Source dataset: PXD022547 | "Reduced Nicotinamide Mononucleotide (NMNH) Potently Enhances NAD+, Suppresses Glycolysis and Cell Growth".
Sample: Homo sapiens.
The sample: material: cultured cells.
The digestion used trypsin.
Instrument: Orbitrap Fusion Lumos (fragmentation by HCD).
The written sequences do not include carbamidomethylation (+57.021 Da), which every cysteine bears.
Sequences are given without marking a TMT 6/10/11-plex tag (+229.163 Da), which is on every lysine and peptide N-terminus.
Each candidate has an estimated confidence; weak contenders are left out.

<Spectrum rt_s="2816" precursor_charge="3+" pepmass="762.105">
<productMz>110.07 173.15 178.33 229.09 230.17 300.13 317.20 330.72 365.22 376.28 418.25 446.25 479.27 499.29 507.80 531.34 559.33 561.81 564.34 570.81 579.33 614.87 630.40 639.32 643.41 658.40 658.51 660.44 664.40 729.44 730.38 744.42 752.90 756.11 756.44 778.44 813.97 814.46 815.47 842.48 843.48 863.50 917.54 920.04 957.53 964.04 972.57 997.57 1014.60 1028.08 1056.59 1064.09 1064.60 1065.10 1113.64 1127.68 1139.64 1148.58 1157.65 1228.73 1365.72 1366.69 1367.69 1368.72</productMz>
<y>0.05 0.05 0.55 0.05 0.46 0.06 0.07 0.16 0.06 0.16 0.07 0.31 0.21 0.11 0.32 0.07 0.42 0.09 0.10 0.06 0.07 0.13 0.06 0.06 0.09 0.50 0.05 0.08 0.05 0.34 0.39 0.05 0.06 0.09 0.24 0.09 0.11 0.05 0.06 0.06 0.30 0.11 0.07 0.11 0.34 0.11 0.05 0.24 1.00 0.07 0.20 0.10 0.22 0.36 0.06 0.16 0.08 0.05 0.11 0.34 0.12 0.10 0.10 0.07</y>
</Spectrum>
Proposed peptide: SELVANNVTLPAGEQRK
Probability: 99%
Next best: n/a
Calculated monoisotopic mass: 2283.2952 Da
Explained intensity: 68%
Protein's organism: Homo sapiens
Observed mass: 2283.293 Da
Assigned peaks: internal-NN = 229.09, intact tag = 230.17, internal-ANN = 300.13, b1 = 317.20, y3²⁺ = 330.72, y1 = 376.28, a2 = 418.25, b2 = 446.25, y7-NH3²⁺ = 499.29, y7²⁺ = 507.80, a3 = 531.34, b3 = 559.33, y8²⁺ = 564.34, y9²⁺ = 614.87, y3-NH3 = 643.41, b4 = 658.40, y3 = 660.44, y10²⁺ = 664.40, b5 = 729.44, parent-H2O³⁺ = 756.11, parent-NH3³⁺ = 756.44, y12²⁺ = 778.44, y13²⁺ = 813.97, b6 = 843.48, y14²⁺ = 863.50, y6 = 917.54, y15²⁺ = 920.04, b7 = 957.53, y7-NH3 = 997.57, y7 = 1014.60, b8 = 1056.59, y8 = 1127.68, b9-H2O = 1139.64, b9 = 1157.65, y9 = 1228.73